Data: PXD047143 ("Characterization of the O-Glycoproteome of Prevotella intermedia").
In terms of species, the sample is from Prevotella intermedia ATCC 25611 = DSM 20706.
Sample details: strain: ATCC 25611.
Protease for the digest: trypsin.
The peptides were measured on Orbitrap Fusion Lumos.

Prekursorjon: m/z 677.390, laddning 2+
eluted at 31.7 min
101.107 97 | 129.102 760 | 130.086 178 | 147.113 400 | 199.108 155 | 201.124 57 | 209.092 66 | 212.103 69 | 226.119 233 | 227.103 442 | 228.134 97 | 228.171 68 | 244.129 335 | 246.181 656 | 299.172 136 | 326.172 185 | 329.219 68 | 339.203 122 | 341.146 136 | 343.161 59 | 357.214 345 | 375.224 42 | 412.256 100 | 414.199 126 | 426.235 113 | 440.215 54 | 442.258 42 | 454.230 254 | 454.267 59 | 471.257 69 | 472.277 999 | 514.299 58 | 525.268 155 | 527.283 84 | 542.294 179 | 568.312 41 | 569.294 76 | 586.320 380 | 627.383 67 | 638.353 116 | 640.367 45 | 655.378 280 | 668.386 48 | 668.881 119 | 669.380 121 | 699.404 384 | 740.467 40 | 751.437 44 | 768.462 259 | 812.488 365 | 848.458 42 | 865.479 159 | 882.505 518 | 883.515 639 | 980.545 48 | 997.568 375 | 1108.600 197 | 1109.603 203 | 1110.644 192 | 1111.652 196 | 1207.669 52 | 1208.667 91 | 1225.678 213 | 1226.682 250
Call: KDINALLNPEVK
How sure: 0.99
PTMs: none; Share of listed intensity explained: 89%; Bonds covered: 11 of 11; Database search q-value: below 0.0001; Precursor neutral mass: 1352.765 Da
Marked peaks:
101.107 97 = a(1) | 129.102 760 = y(1)-H2O | 130.086 178 = y(1)-NH3 | 147.113 400 = y(1) | 199.108 155 = ? | 201.124 57 = ? | 209.092 66 = ? | 212.103 69 = internal NP | 226.119 233 = b(2)-H2O | 227.103 442 = b(2)-NH3 | 228.134 97 = internal IN | 228.171 68 = y(2)-H2O | 244.129 335 = b(2) | 246.181 656 = y(2) | 299.172 136 = internal INA | 326.172 185 = internal PEV | 329.219 68 = a(3) | 339.203 122 = b(3)-H2O | 341.146 136 = internal NPE | 343.161 59 = internal DIN | 357.214 345 = b(3) | 375.224 42 = y(3) | 412.256 100 = internal INAL | 414.199 126 = internal DINA | 426.235 113 = ? | 440.215 54 = internal NPEV | 442.258 42 = ? | 454.230 254 = b(4)-NH3 | 454.267 59 = y(4)-H2O | 471.257 69 = b(4) | 472.277 999 = y(4) | 514.299 58 = a(5) | 525.268 155 = b(5)-NH3 | 527.283 84 = ? | 542.294 179 = b(5) | 568.312 41 = y(5)-H2O | 569.294 76 = y(5)-NH3 | 586.320 380 = y(5) | 627.383 67 = a(6) | 638.353 116 = b(6)-NH3 | 640.367 45 = ? | 655.378 280 = b(6) | 668.386 48 = parent-H2O^2 | 668.881 119 = parent-NH3^2 | 669.380 121 = parent-NH3^2 13C | 699.404 384 = y(6) | 740.467 40 = a(7) | 751.437 44 = b(7)-NH3 | 768.462 259 = b(7) | 812.488 365 = y(7) | 848.458 42 = ? | 865.479 159 = b(8)-NH3 | 882.505 518 = b(8) | 883.515 639 = ? | 980.545 48 = y(9)-NH3 | 997.568 375 = y(9) | 1108.600 197 = b(10) | 1109.603 203 = b(10) 13C | 1110.644 192 = y(10) | 1111.652 196 = y(10) 13C | 1207.669 52 = b(11) | 1208.667 91 = ? | 1225.678 213 = y(11) | 1226.682 250 = y(11) 13C